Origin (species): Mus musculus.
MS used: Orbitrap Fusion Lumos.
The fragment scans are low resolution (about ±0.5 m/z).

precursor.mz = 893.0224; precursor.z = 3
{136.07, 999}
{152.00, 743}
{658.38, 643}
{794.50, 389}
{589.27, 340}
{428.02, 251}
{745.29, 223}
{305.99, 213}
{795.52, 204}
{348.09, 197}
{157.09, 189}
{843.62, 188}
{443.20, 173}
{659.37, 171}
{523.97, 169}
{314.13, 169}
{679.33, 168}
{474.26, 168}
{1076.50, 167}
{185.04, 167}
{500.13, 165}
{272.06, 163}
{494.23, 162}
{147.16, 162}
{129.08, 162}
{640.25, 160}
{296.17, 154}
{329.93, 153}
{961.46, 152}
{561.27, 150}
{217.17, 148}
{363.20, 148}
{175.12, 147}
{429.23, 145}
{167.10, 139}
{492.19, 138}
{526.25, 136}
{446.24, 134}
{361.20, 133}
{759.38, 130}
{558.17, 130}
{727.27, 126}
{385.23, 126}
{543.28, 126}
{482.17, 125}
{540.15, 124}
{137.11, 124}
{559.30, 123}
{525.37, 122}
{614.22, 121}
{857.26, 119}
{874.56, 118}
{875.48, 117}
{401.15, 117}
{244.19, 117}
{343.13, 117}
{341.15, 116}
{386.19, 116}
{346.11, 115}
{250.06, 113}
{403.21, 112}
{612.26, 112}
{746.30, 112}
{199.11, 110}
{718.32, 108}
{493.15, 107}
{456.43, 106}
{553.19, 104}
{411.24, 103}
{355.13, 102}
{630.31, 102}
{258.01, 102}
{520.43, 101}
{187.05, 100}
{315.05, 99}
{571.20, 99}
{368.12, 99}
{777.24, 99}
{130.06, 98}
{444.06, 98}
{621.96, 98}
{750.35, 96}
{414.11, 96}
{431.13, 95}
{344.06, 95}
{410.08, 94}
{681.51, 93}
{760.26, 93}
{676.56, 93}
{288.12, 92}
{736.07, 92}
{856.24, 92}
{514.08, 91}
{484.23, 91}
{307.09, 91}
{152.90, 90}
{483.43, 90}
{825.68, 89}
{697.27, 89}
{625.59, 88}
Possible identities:
1. ASSDLDQASVSPSEEDSES[+79.9663]PSESEK (prob. 0.75)
2. ASSDLDQASVSPSEEDSESPS[+79.9663]ESEK (prob. 0.20)
The site of the modification is ambiguous.
Protein: Hepatoma-derived growth factor-related protein 2 (Hdgfl2, Q3UMU9) | Residues: 173-197 | Protein's organism: Mus musculus | Precursor neutral mass: 2676.045 Da
Matched peaks, assuming the first:
ion	m/z
y1	147.16
b4-H2O	343.13
b4	361.20
y3	363.20
b5 or y4-H2O	474.26
y4	492.19
b6	589.27
y6-H2O	658.38
y6-H2O isotope	659.37
y7-H3PO4	745.29
y7-H3PO4 isotope	746.30
y9-H3PO4	961.46
y10-H3PO4	1076.50